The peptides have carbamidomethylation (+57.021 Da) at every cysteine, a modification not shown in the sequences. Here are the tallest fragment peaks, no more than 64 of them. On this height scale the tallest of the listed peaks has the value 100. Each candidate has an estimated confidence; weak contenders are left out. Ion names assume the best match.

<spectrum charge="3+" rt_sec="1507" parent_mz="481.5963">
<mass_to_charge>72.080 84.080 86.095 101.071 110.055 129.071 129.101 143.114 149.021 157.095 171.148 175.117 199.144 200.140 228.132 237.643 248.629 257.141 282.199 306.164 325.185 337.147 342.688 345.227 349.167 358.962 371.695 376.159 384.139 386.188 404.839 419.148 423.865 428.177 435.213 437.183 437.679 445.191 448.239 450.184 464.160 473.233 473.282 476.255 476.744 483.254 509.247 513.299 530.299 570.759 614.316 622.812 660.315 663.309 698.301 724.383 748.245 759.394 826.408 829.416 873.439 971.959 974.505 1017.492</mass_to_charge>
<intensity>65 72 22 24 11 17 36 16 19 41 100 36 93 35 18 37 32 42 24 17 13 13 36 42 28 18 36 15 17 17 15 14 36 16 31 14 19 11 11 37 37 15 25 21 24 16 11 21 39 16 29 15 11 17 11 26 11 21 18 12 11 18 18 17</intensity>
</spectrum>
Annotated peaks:
y1 +R 175.117
y3 +AV 345.227
y4 +Q 473.282
y5 +G 530.299
y8 +DGK[+43.0058] 873.439
y10 +SG 1017.492
y10^2 509.247
y12^2 +VQ 622.812
b2 +VV 199.144
b5 +VQS 513.299
y5-NH3^2 257.141
y6-NH3^2 342.688
y12-NH3^2 614.316
b9-H2O^2 448.239
b10-H2O^2 476.744
a2 171.148
Imm-V 72.080
Imm-Q 101.071
Top hit: VVVQSGDGK[+43.0058]GQAVR
Match confidence: 0.85
Next best: another sequence or form (prob. 0.15)
Precursor error: +2.3 ppm
Cleavages seen: 8 of 13
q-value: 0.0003
From protein: Glycosyl transferase (gtl, I3R4X6)
Residues: 56-69
Residues the ladder does not order: V3-Q4, D7-K9, A12-V13

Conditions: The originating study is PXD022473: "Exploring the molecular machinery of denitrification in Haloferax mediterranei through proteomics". Species sampled: Haloferax mediterranei ATCC 33500. The digesting enzyme was trypsin. Tandem mass spectra were obtained by CID.